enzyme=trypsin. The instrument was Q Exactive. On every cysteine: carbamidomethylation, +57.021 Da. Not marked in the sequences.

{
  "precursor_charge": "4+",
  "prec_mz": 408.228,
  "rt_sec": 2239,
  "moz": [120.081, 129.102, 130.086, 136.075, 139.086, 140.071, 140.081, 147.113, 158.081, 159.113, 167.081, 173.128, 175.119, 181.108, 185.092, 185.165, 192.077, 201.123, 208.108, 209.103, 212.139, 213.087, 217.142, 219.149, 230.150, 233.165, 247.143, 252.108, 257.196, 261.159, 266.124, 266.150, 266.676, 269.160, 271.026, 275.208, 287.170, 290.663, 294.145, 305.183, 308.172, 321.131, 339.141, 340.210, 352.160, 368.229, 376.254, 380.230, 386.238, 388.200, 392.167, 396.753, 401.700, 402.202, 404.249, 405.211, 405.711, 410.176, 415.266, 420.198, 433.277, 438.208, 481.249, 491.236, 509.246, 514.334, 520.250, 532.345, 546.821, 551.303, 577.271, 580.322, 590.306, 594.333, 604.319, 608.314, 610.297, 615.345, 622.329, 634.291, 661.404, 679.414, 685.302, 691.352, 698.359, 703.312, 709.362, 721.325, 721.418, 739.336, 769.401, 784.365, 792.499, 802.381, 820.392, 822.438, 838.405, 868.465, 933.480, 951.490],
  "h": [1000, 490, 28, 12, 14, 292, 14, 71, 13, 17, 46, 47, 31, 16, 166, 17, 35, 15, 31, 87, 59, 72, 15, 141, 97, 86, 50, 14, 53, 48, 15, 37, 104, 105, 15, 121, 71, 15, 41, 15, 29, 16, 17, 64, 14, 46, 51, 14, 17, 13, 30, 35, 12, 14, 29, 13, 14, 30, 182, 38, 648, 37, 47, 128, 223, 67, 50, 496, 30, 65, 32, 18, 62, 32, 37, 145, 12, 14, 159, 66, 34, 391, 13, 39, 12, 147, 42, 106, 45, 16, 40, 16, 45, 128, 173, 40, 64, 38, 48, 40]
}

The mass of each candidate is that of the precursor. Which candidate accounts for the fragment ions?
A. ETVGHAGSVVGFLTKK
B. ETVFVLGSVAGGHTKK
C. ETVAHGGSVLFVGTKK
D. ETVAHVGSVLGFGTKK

ETVAHGGSVLFVGTKK, listed as C. Matching the b and y ions to the spectrum gives 7 for A, 3 for B, 15 for C and 7 for D.

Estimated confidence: 99%
Peak labels: 120.081 [imm. F]; 433.277 [y4]; 532.345 [y5]; 129.102 [y1-18]; 679.414 [y6]; 415.266 [y4-18]; 820.392 [b9-18]; 219.149 [internal-FV-28]; 275.208 [y2]; 721.325 [b8-18]; 269.160 [internal-GTK-18]; 266.676 [y5^2]; 230.150 [internal-TK]; 209.103 [internal-AH]; 233.165 [internal-LF-28]; 213.087 [b2-18]; 147.113 [y1]; 287.170 [internal-GTK]; 514.334 [y5-18]; 634.291 [b7-18]; 838.405 [b9]; 340.210 [y6^2]; 590.306 [b12-18^2]; 212.139 [internal-TK-18]; 257.196 [y2-18]; 376.254 [y3]; 520.250 [b5-18]; 247.143 [internal-FV]; 261.159 [internal-LF]; 933.480 [b10-18]; 173.128 [internal-TV-28]; 792.499 [y7]; 951.490 [b10]; 396.753 [y7^2]; 661.404 [y6-18]; 577.271 [b6-18]; 546.821 [y11^2]; 308.172 [internal-VAH]; 130.086 [y1-17]; 339.141 [internal-HGGS]; 386.238 [internal-VGTK]; 181.108 [internal-AH-28]; 739.336 [b8]; 201.123 [internal-TV]; 266.124 [internal-AHG]; 217.142 [y4^2]; 252.108 [internal-HGG]; 405.211 [internal-FVGT]